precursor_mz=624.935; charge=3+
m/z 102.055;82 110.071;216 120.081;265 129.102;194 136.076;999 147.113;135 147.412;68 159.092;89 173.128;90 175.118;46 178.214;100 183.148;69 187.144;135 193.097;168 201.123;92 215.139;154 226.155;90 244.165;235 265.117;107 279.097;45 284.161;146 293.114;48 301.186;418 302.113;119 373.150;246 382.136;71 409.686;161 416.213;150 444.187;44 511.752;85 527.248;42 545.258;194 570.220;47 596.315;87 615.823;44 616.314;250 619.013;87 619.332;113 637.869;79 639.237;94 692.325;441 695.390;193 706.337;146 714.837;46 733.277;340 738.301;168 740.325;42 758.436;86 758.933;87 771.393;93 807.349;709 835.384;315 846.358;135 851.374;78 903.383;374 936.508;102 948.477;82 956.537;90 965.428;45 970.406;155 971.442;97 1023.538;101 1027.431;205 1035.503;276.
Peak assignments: imm. E at 102.055 | imm. H at 110.071 | imm. F at 120.081 | y1-H2O+ at 129.102 | imm. Y at 136.076 | y1+ at 147.113 | y2-H2O+ at 226.155 | y2+ at 244.165 | b2+ at 265.117 | internal YD at 279.097 | y3-NH3+ at 284.161 | y3+ at 301.186 | internal HED at 382.136 | y4+ at 416.213 | y5-H2O+ at 527.248 | y5+ at 545.258 | y6+ at 692.325 | b6+ at 733.277 | y7+ at 807.349 | b7+ at 846.358 | b8+ at 903.383 | y8+ at 970.406 | y9+ at 1027.431
First choice: YTSHEDIGYDFEDGPK (confident, 99%)
Modifications: none
Molecular formula: C83H113N19O31
Calculated mass: 1871.7850 Da
Explained intensity: 56%
Observed mass: 1871.783 Da
Residues whose order the peaks leave open: Y1-T2, S3-D6

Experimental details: The spectra come from Orbitrap Fusion ETD, and fragmentation was by HCD. The sample consists of synthetic peptides.